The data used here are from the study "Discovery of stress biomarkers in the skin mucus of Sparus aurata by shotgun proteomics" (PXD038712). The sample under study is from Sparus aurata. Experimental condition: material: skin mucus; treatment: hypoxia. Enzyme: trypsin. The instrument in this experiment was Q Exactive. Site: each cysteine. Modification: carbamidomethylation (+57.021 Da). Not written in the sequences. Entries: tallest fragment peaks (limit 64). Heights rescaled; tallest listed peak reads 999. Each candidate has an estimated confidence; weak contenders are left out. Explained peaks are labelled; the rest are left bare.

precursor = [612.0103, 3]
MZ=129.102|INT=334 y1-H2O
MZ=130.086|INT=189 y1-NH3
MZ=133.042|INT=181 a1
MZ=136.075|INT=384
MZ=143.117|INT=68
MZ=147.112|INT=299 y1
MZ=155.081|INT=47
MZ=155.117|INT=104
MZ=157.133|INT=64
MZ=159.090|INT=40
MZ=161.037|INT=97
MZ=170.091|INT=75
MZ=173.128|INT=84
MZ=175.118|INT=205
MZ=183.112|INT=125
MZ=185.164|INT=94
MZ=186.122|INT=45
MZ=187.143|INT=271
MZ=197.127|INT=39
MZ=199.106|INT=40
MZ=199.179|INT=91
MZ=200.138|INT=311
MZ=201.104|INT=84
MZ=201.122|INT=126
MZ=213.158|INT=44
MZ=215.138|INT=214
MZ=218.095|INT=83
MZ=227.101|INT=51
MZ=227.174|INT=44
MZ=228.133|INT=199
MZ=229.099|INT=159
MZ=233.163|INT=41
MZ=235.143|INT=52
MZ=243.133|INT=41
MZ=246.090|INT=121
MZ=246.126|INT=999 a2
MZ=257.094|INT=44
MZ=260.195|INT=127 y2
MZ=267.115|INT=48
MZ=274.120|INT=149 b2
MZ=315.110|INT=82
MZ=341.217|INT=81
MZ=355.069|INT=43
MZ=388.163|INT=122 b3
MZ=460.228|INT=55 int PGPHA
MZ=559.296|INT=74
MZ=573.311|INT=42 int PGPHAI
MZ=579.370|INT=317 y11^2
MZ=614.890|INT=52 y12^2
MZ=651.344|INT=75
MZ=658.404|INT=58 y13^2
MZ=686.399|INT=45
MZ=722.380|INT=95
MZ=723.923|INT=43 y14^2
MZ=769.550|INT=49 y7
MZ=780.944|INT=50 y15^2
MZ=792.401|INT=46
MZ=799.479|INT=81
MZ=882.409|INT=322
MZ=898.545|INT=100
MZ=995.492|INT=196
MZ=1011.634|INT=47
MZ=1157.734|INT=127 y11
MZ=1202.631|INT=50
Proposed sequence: CINMSAPGPHAILLVIK
How sure: 99%
Other possibilities: none close
Modified residues: only the fixed ones | Chemical formula: C82H140N22O21S2 | Monoisotopic mass: 1833.0005 Da | Precursor error: +4.7 ppm | Explained intensity: 40% | Cleavages seen: 8 of 16 | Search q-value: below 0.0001 | Measured neutral mass: 1833.009 Da